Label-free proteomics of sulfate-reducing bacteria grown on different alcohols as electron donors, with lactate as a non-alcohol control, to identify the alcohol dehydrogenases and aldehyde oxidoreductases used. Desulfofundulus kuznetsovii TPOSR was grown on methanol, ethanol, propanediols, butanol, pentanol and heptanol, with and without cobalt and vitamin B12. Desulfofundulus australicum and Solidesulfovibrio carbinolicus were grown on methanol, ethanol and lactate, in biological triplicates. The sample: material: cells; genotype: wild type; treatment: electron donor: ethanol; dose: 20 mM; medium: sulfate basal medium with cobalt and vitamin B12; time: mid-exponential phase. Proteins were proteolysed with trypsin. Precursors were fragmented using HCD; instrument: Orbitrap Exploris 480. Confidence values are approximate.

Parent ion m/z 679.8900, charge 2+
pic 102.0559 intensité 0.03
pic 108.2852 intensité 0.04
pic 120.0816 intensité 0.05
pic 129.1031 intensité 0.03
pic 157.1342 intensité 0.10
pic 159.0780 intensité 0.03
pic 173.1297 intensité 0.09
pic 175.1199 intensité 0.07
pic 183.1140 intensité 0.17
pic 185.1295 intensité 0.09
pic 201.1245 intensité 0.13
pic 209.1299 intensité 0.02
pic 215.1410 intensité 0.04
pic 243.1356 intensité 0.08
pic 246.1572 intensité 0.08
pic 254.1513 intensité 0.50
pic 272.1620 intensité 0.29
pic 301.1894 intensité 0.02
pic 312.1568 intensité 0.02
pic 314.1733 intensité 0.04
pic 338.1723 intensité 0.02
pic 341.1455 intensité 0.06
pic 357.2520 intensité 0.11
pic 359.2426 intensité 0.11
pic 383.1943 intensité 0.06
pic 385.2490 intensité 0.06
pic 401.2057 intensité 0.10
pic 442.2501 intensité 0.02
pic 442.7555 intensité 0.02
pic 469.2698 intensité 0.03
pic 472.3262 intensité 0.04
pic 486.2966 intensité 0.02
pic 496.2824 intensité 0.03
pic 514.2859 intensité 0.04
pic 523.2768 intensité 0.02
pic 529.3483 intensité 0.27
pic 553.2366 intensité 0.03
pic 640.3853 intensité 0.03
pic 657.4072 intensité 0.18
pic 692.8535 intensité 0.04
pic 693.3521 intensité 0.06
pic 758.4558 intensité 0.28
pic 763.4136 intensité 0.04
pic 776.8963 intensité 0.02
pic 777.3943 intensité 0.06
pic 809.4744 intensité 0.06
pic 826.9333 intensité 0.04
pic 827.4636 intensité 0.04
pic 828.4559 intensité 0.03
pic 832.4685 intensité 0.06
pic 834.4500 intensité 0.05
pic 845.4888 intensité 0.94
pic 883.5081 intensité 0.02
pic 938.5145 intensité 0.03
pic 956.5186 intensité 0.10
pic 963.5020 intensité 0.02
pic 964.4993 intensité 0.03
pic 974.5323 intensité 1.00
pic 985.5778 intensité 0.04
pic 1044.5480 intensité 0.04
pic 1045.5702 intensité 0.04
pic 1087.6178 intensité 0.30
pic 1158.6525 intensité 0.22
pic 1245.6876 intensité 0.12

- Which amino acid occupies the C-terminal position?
  It is arginine (R).

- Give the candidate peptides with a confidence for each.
  #1 LSALESTQGLLAR | 99%

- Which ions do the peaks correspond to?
  974.5323 = y9, 845.4888 = y8, 254.1513 = b3-H2O, 1087.6178 = y10, 272.1620 = b3, 758.4558 = y7, 529.3483 = y5, 1158.6525 = y11, 657.4072 = y6, 183.1140 = b2-H2O, 201.1245 = b2, 1245.6876 = y12, 357.2520 = a4, 359.2426 = y3, 401.2057 = int SALE, 157.1342 = int AL-CO, 956.5186 = y9-H2O, 185.1295 = int AL, 173.1297 = a2, 243.1356 = int LE, 246.1572 = y2, 175.1199 = y1, 385.2490 = b4, 215.1410 = int LE-CO, 314.1733 = int ALE, 472.3262 = y4, 514.2859 = b5, 159.0780 = int SA, 102.0559 = imm E, 828.4559 = y8-NH3, 496.2824 = b5-H2O, 640.3853 = y6-NH3, 486.2966 = a5
Probably mixed in: KRGYLVDPDPQDPAVVEAFQNGAVK (4+, m/z 679.11): 763.4136 = y7, 832.4685 = b7, 834.4500 = y8, 1044.5480 = b9